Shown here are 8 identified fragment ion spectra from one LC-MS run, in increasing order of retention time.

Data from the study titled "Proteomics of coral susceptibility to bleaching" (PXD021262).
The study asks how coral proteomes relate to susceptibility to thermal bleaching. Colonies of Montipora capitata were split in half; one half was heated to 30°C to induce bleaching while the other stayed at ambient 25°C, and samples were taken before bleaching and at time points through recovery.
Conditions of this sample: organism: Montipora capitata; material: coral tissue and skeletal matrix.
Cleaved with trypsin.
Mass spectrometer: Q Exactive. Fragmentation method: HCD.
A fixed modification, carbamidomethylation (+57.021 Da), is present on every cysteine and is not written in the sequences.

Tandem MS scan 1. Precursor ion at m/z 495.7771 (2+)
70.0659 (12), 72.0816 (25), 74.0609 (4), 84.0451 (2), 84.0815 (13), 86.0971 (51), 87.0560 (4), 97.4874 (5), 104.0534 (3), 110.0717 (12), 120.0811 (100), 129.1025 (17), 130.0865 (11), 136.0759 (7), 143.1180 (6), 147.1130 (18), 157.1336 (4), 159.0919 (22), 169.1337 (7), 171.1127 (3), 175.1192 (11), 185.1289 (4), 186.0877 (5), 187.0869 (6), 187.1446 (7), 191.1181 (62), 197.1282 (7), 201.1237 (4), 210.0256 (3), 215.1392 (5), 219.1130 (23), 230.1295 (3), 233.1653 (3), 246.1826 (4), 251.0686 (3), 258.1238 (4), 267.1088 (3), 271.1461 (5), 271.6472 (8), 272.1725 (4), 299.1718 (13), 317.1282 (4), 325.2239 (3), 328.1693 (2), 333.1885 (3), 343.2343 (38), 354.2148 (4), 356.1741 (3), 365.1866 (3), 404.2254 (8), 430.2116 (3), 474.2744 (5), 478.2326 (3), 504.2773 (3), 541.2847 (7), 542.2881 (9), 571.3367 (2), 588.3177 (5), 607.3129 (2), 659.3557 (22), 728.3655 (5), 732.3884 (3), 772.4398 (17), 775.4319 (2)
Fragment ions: 147.1130 -> y1 +K; 246.1826 -> y2 +V; 343.2343 -> y3 +P; 474.2744 -> y4 +M; 588.3177 -> y5 +N; 659.3557 -> y6 +A; 772.4398 -> y7 +L; 219.1130 -> b2 +AF; 129.1025 -> y1-18; 130.0865 -> y1-17; 325.2239 -> y3-18; 191.1181 -> a2; 157.1336 -> internal-LA-28; 169.1337 -> internal-PV-28; 185.1289 -> internal-LA; 186.0877 -> internal-AN; 197.1282 -> internal-PV; 299.1718 -> internal-LAN; 317.1282 -> internal-ANM; 328.1693 -> internal-MPV; 430.2116 -> internal-LANM; 70.0659 -> imm. P; 72.0816 -> imm. V; 84.0815 -> imm. K-17; 86.0971 -> imm. L/I; 87.0560 -> imm. N; 104.0534 -> imm. M; 120.0811 -> imm. F
ID: AFLANMPVK (99%)
Theoretical neutral mass: 989.5368 Da | Explained intensity: 72% | Cleavages seen: 7 of 8

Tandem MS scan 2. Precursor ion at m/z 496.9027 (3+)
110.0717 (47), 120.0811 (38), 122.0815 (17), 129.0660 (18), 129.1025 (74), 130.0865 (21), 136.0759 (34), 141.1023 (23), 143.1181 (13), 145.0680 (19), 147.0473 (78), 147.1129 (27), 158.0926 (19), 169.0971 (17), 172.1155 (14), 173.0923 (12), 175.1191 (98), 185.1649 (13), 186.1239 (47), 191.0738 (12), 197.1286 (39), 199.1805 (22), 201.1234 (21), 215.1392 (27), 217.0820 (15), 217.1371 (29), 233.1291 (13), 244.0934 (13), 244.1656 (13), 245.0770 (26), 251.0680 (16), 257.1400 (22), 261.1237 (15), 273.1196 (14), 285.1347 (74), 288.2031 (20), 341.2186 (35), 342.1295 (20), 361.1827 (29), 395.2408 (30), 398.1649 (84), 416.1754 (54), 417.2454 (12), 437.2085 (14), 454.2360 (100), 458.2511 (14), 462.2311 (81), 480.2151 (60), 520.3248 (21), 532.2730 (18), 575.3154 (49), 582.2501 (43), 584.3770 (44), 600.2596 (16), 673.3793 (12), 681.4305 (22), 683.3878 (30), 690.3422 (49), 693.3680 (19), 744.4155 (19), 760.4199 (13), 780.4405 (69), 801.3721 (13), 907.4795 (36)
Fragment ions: 175.1191 -> y1 +R; 361.1827 -> y3 +AD; 462.2311 -> y4 +T; 575.3154 -> y5 +L; 690.3422 -> y6 +D; 285.1347 -> b2 +HF; 416.1754 -> b3 +M; 600.2596 -> b5 +PS; 158.0926 -> y1-17; 273.1196 -> y2-17; 801.3721 -> y7-17; 398.1649 -> b3-18; 582.2501 -> b5-18; 257.1400 -> a2; 110.0717 -> imm. H; 120.0811 -> imm. F
ID: HFMPSAQDLTADR (99%)
Theoretical neutral mass: 1487.6827 Da | Explained intensity: 36% | Cleavages seen: 8 of 12
Apparently also in the isolation window: VNGEAIYASKPWR (3+, m/z 497.60): 458.2511 -> y3; 673.3793 -> y5; 744.4155 -> y6; 907.4795 -> y7

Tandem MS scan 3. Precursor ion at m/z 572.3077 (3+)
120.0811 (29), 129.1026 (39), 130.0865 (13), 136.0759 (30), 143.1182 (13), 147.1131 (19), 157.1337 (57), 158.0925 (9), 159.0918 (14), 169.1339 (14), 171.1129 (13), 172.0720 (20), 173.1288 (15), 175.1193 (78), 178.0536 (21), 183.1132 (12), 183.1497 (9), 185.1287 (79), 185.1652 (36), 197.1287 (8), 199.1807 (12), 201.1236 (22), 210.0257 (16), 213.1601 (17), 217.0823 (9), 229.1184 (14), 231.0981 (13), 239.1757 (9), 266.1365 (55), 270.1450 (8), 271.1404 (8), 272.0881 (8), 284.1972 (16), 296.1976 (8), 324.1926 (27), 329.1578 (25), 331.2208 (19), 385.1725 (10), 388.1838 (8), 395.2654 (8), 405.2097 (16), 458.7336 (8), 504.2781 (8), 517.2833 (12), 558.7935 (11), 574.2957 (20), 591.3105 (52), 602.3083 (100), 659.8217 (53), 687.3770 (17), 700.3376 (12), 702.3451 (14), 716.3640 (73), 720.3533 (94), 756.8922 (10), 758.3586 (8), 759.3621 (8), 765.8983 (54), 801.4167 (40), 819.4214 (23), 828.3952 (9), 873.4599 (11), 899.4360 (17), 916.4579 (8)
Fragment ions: 175.1193 -> y1 +R; 331.2208 -> y2 +R; 517.2833 -> y4 +GE; 916.4579 -> y8; 458.7336 -> y8(2+); 558.7935 -> y10(2+) +SL; 602.3083 -> y11(2+) +S; 659.8217 -> y12(2+) +D; 716.3640 -> y13(2+) +L; 765.8983 -> y14(2+) +V; 801.4167 -> y15(2+) +A; 185.1287 -> b2 +IA; 284.1972 -> b3 +V; 158.0925 -> y1-17; 700.3376 -> y6-17; 828.3952 -> y7-17; 899.4360 -> y8-17; 756.8922 -> y14-18(2+); 157.1337 -> a2; 143.1182 -> internal-AV-28; 171.1129 -> internal-AV; 173.1288 -> internal-SL-28; 183.1132 -> internal-SL-18; 185.1652 -> internal-VL-28; 201.1236 -> internal-SL; 213.1601 -> internal-VL; 229.1184 -> internal-LD; 271.1404 -> internal-AQA
ID: IAVLDSSLAQAEGERR (99%)
Theoretical neutral mass: 1713.9010 Da | Explained intensity: 54% | Cleavages seen: 10 of 15

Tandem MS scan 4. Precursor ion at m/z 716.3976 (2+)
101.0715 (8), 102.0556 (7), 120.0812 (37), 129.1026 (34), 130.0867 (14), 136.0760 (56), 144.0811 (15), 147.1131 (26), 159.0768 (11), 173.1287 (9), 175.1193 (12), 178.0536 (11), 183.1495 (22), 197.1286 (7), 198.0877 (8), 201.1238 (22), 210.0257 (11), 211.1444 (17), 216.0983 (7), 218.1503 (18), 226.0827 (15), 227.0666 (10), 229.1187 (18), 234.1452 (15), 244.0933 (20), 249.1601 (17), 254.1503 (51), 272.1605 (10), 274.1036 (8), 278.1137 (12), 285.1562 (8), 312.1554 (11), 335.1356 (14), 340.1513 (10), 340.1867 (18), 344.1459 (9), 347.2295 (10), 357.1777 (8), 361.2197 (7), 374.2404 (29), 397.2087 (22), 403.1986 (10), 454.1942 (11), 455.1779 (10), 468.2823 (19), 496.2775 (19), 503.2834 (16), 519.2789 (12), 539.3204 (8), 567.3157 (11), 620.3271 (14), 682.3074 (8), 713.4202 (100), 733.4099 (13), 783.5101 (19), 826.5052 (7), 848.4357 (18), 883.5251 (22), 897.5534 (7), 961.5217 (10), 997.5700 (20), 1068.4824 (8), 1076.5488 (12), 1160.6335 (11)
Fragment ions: 147.1131 -> y1 +K; 218.1503 -> y2 +A; 374.2404 -> y4 +GV; 503.2834 -> y5 +E; 713.4202 -> y7 +PL; 826.5052 -> y8 +L; 883.5251 -> y9 +G; 997.5700 -> y10 +N; 1160.6335 -> y11 +Y; 159.0768 -> b2 +AS; 272.1605 -> b3 +L; 129.1026 -> y1-18; 130.0867 -> y1-17; 201.1238 -> y2-17; 254.1503 -> b3-18; 285.1562 -> internal-NGL; 335.1356 -> internal-YNG; 340.1867 -> internal-PLE; 357.1777 -> internal-EGVA; 397.2087 -> internal-PLEG; 496.2775 -> internal-PLEGV; 567.3157 -> internal-PLEGVA; 102.0556 -> imm. E; 136.0760 -> imm. Y
ID: ASLYNGLPLEGVAK (99%)
Theoretical neutral mass: 1430.7769 Da | Explained intensity: 52% | Cleavages seen: 10 of 13

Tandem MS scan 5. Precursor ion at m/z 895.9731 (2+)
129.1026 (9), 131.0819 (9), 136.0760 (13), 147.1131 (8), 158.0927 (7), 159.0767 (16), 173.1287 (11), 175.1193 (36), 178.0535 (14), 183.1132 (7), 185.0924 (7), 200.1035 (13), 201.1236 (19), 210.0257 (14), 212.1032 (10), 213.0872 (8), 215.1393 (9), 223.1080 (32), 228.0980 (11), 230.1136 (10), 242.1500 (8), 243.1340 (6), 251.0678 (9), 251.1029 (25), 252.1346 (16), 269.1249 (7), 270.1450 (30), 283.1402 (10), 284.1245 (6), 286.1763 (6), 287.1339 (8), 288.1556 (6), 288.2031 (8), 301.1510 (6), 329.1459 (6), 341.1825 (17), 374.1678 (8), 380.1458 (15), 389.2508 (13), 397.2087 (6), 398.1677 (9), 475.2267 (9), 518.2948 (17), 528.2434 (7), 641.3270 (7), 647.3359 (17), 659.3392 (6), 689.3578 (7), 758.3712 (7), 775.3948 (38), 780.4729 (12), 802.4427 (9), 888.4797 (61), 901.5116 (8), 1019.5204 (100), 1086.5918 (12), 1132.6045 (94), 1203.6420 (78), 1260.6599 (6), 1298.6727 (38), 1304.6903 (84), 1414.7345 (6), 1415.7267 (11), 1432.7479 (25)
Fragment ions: 175.1193 -> y1 +R; 288.2031 -> y2 +I; 389.2508 -> y3 +T; 518.2948 -> y4 +E; 647.3359 -> y5 +E; 775.3948 -> y6 +Q; 888.4797 -> y7 +L; 1019.5204 -> y8 +M; 1132.6045 -> y9 +L; 1203.6420 -> y10 +A; 1304.6903 -> y11 +T; 1432.7479 -> y12 +Q; 201.1236 -> b2 +LS; 288.1556 -> b3 +S; 659.3392 -> b7; 158.0927 -> y1-17; 758.3712 -> y6-17; 1414.7345 -> y12-18; 1415.7267 -> y12-17; 183.1132 -> b2-18; 270.1450 -> b3-18; 341.1825 -> b4-18; 641.3270 -> b7-18; 173.1287 -> a2; 131.0819 -> internal-SA-28; 159.0767 -> internal-SA; 200.1035 -> internal-AQ; 212.1032 -> internal-QT-18; 215.1393 -> internal-TI; 230.1136 -> internal-QT; 242.1500 -> internal-LQ; 269.1249 -> internal-SAQ-18; 283.1402 -> internal-AQT-18; 286.1763 -> internal-TAL; 287.1339 -> internal-SAQ; 301.1510 -> internal-AQT; 374.1678 -> internal-SSAQ
ID: LSSAQTALMLQEETIR (99%)
Theoretical neutral mass: 1789.9244 Da | Explained intensity: 72% | Cleavages seen: 14 of 15

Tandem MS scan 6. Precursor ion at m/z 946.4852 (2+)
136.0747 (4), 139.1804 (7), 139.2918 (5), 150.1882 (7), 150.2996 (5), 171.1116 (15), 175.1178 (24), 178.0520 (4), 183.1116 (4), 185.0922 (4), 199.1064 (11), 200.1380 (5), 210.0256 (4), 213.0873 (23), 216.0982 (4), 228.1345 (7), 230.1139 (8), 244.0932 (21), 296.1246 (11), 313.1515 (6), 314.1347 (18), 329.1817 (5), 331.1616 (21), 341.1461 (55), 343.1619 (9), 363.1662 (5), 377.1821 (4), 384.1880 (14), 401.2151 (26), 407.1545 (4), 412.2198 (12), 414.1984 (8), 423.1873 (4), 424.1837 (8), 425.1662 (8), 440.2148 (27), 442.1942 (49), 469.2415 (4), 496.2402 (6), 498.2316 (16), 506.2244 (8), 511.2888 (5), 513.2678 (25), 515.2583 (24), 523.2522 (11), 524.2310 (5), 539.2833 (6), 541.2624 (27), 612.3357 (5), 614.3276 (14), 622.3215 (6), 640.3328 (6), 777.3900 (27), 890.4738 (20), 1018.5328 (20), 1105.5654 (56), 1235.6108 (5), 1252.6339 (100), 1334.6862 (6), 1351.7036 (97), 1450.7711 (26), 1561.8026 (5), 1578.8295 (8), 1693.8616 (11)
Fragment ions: 175.1178 -> y1 +R; 401.2151 -> y3 +PE; 515.2583 -> y4 +N; 614.3276 -> y5 +V; 777.3900 -> y6 +Y; 890.4738 -> y7 +L; 1018.5328 -> y8 +Q; 1105.5654 -> y9 +S; 1252.6339 -> y10 +F; 1351.7036 -> y11 +V; 1450.7711 -> y12 +V; 1578.8295 -> y13 +Q; 1693.8616 -> y14 +D; 199.1064 -> b2 +TP; 314.1347 -> b3 +D; 442.1942 -> b4 +Q; 541.2624 -> b5 +V; 640.3328 -> b6 +V; 384.1880 -> y3-17; 498.2316 -> y4-17; 1235.6108 -> y10-17; 1334.6862 -> y11-17; 1561.8026 -> y13-17; 296.1246 -> b3-18; 424.1837 -> b4-18; 425.1662 -> b4-17; 523.2522 -> b5-18; 524.2310 -> b5-17; 622.3215 -> b6-18; 171.1116 -> a2; 414.1984 -> a4; 513.2678 -> a5; 612.3357 -> a6; 185.0922 -> internal-PD-28; 200.1380 -> internal-QV-28; 213.0873 -> internal-PD; 216.0982 -> internal-SQ; 228.1345 -> internal-QV; 244.0932 -> internal-DQ; 329.1817 -> internal-SQL; 341.1461 -> internal-PDQ; 343.1619 -> internal-DQV; 363.1662 -> internal-FSQ; 377.1821 -> internal-YVN; 440.2148 -> internal-PDQV; 539.2833 -> internal-PDQVV; 136.0747 -> imm. Y
ID: TPDQVVFSQLYVNPER (99%)
Theoretical neutral mass: 1890.9476 Da | Explained intensity: 89% | Cleavages seen: 13 of 15

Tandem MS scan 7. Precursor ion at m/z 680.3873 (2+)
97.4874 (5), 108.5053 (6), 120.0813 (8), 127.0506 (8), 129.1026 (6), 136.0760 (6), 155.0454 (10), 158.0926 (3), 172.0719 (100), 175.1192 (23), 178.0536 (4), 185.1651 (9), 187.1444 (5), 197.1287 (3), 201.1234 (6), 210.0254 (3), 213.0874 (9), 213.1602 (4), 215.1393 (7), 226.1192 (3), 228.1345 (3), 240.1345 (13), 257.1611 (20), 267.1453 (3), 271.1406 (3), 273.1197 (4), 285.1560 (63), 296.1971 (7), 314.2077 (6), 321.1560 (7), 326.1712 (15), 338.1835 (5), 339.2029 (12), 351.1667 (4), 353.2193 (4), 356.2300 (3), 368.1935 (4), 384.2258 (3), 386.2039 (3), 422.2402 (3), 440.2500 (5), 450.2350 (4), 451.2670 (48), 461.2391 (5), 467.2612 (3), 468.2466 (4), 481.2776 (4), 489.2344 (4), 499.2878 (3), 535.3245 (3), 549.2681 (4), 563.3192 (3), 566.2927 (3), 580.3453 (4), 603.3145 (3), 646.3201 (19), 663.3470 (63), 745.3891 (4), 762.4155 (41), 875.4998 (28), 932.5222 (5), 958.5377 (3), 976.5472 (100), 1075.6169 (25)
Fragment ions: 175.1192 -> y1 +R; 338.1835 -> y2 +Y; 451.2670 -> y3 +L; 566.2927 -> y4 +D; 663.3470 -> y5 +P; 762.4155 -> y6 +V; 875.4998 -> y7 +L; 976.5472 -> y8 +T; 1075.6169 -> y9 +V; 172.0719 -> b2 +GN; 285.1560 -> b3 +L; 384.2258 -> b4 +V; 158.0926 -> y1-17; 321.1560 -> y2-17; 549.2681 -> y4-17; 646.3201 -> y5-17; 745.3891 -> y6-17; 958.5377 -> y8-18; 155.0454 -> b2-17; 267.1453 -> b3-18; 467.2612 -> b5-18; 468.2466 -> b5-17; 580.3453 -> b6-18; 257.1611 -> a3; 356.2300 -> a4; 185.1651 -> internal-LV-28; 187.1444 -> internal-TL-28; 197.1287 -> internal-VP; 201.1234 -> internal-VT; 213.0874 -> internal-PD; 213.1602 -> internal-LV; 215.1393 -> internal-TL; 228.1345 -> internal-NL; 296.1971 -> internal-LVT-18; 314.2077 -> internal-LVT; 326.1712 -> internal-PDL; 489.2344 -> internal-PDLY; 136.0760 -> imm. Y
ID: GNLVTLVPDLYR (99%)
Theoretical neutral mass: 1358.7558 Da | Explained intensity: 84% | Cleavages seen: 10 of 11

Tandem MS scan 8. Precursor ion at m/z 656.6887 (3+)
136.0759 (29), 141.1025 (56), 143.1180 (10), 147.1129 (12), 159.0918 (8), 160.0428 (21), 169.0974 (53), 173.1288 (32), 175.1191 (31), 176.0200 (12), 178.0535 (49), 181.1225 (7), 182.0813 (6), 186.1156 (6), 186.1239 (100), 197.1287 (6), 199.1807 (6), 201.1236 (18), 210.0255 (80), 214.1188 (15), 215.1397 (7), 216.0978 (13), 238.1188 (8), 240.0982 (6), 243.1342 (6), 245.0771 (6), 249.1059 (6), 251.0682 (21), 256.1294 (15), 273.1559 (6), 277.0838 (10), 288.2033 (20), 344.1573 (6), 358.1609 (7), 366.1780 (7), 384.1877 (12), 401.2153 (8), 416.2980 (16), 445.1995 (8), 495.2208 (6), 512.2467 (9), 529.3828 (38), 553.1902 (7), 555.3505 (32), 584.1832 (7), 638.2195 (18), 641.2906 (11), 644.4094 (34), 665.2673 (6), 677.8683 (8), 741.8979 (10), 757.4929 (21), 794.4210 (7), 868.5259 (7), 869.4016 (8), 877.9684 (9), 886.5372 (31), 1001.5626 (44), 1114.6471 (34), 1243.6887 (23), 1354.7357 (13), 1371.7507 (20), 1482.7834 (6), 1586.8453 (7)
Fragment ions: 175.1191 -> y1 +R; 288.2033 -> y2 +L; 416.2980 -> y3 +K; 529.3828 -> y4 +L; 644.4094 -> y5 +D; 757.4929 -> y6 +L; 886.5372 -> y7 +E; 1001.5626 -> y8 +D; 1114.6471 -> y9 +L; 1243.6887 -> y10 +E; 1371.7507 -> y11 +Q; 1586.8453 -> y13 +SQ; 877.9684 -> y15(2+) +PA; 214.1188 -> b2 +NV; 868.5259 -> y7-18; 677.8683 -> y11-17(2+); 1482.7834 -> y12-17; 741.8979 -> y12-17(2+); 186.1239 -> a2; 141.1025 -> internal-PA-28; 169.0974 -> internal-PA; 197.1287 -> internal-VP; 215.1397 -> internal-EL-28; 216.0978 -> internal-SQ; 238.1188 -> internal-PAS-18; 243.1342 -> internal-EL; 245.0771 -> internal-DE; 256.1294 -> internal-PAS; 344.1573 -> internal-SQQ; 358.1609 -> internal-ELD; 384.1877 -> internal-PASQ; 512.2467 -> internal-PASQQ; 641.2906 -> internal-PASQQE
ID: NVPASQQELDELDLKLR (99%)
Theoretical neutral mass: 1967.0324 Da | Explained intensity: 59% | Cleavages seen: 13 of 16